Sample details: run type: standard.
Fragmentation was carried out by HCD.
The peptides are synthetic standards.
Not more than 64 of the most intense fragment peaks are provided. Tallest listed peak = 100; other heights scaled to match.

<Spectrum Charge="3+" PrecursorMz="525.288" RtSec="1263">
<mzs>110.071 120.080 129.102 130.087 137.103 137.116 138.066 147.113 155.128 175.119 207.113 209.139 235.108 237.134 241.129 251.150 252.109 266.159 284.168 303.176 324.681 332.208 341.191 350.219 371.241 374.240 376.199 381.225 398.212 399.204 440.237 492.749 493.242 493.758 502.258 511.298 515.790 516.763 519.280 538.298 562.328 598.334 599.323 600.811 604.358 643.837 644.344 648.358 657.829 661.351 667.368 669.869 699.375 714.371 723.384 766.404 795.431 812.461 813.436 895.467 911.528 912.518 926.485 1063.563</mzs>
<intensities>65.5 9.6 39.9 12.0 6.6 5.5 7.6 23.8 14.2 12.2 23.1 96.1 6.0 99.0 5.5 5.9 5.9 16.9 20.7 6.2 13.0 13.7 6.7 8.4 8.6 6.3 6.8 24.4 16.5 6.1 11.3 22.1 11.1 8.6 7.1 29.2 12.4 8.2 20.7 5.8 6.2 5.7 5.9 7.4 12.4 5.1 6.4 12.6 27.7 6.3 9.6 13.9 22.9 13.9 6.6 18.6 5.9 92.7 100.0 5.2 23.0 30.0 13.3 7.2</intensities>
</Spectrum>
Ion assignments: 147.113 [y1], 374.240 [y3], 511.298 [y4], 648.358 [y5], 324.681 [y5(2+)], 381.225 [y6(2+)], 371.241 [b3], 926.485 [b8], 1063.563 [b9], 600.811 [b10(2+)], 657.829 [b11(2+)], 714.371 [b12(2+)], 129.102 [y1-H2O], 130.087 [y1-NH3], 241.129 [b2-NH3], 519.280 [p-H2O(3+)], 110.071 [imm H]
What it could be:
#1 TRIPTEDLHHNLK: 0.99
Mods: none
Elemental formula: C68H112N22O21
Calculated monoisotopic mass: 1572.8372 Da
Intensity explained: 28%
Neutral mass: 1572.842 Da